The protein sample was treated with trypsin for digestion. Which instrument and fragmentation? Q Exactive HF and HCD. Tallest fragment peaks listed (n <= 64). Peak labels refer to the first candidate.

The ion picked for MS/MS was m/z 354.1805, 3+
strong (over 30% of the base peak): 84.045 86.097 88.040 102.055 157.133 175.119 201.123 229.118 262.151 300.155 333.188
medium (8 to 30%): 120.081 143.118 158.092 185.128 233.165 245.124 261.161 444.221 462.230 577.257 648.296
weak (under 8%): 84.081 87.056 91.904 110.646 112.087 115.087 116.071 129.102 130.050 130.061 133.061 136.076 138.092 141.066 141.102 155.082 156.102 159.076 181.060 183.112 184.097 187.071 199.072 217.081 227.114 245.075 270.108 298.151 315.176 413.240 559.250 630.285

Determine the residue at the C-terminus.
Arginine, R.

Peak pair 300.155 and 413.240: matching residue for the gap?
The difference is 113.085, which corresponds to leucine or isoleucine (L/I), residue mass 113.084.

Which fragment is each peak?
175.119: y1
262.151: y2
333.188: y3
462.230: y4
577.257: y5
648.296: y6
229.118: b2
300.155: b3
413.240: b4
158.092: y1-NH3
245.124: y2-NH3
315.176: y3-H2O
444.221: y4-H2O
559.250: y5-H2O
630.285: y6-H2O
88.040: a1
201.123: a2
141.066: AS-H2O internal
157.133: LA-CO internal
159.076: AS internal
185.128: LA internal
187.071: AD internal
217.081: DE-CO internal
245.075: DE internal
84.045: Imm-E-H2O
86.097: Imm-L/I
102.055: Imm-E
112.087: Imm-R-NH3

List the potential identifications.
1. DLALADEASR, confident, 99%

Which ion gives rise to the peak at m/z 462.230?
The peak at m/z 462.230 belongs to y4, i.e. the last 4 residues (EASR), charge 1+.

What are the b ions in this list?
b2, b3 and b4.

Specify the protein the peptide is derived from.
NAD-dependent protein deacylase sirtuin-6 (SIRT6, Q8N6T7), residues 196 to 205.

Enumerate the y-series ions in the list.
y1, y2, y3, y4, y5 and y6.